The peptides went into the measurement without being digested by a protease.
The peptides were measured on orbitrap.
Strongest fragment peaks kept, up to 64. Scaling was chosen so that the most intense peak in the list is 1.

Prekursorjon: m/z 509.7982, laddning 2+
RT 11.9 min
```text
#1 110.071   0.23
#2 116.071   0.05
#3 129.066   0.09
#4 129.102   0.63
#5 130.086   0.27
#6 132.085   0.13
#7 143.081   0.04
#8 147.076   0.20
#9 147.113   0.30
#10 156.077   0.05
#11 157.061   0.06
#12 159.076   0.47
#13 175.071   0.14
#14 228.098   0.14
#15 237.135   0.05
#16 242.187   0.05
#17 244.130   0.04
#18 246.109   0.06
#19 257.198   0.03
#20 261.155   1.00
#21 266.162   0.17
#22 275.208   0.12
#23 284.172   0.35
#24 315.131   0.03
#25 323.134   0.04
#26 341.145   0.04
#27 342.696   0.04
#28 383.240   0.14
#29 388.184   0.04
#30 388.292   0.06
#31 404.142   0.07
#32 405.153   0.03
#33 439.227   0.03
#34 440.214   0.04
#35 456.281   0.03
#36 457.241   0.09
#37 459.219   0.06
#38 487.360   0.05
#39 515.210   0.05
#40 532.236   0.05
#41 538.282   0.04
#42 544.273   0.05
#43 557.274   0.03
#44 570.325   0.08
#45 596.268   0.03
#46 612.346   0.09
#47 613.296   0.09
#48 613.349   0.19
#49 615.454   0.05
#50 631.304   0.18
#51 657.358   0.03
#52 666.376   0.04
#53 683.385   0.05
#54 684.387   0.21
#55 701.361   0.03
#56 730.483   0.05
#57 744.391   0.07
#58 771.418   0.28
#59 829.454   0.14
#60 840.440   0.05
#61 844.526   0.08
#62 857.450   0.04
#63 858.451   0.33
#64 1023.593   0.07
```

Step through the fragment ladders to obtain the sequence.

A neutral mass of 1017.582 Da follows from the precursor at m/z 509.7982 with charge 2+.

Beginning at water plus a proton (19.018), read the y ions from the C-terminus:
y1 147.113: +128.095 = K
y2 275.208: +128.095 = K
y3 388.292: +113.084 = L/I
y4 487.360: +99.068 = V
y5 615.454: +128.094 = K
y6 730.483: +115.029 = D
y7 844.526: +114.043 = N
How far from the last y ion to MH+? 174.06 = a mass that would fit A + C, or S + S

The b series is read from the N-terminus and starts from a proton (1.007):
b2 175.071: +174.064 = a mass that would fit A + C, or S + S
b4 404.142: +229.071 = a mass that would fit D + N
b5 532.236: +128.094 = K
b6 631.304: +99.068 = V
b7 744.391: +113.087 = L/I
Gap between the last b ion and the whole peptide (MH+, less water): 256.19 = a gap consistent with K + K

Partial sequence: <gap 174.064>NDKVLKK. Leu and Ile weigh the same, so both are written L.

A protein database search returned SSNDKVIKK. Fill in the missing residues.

174.064 = SS (calculated 174.064)
Calculated mass 1017.582 Da; observed 1017.582 Da.

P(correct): 99%
Annotation:
y1-H2O	129.102
y1	147.113
y1-NH3	130.086
a2	147.076
b6	631.304
b2	175.071
y2	275.208
NDKV internal	457.241
b6-H2O	613.296
y7	844.526
b7	744.391
b4	404.142
b2-H2O	157.061
y3	388.292
b5	532.236
y6	730.483
b5-NH3	515.210
y4	487.360
y5	615.454
y2-H2O	257.198
DKVI internal	456.281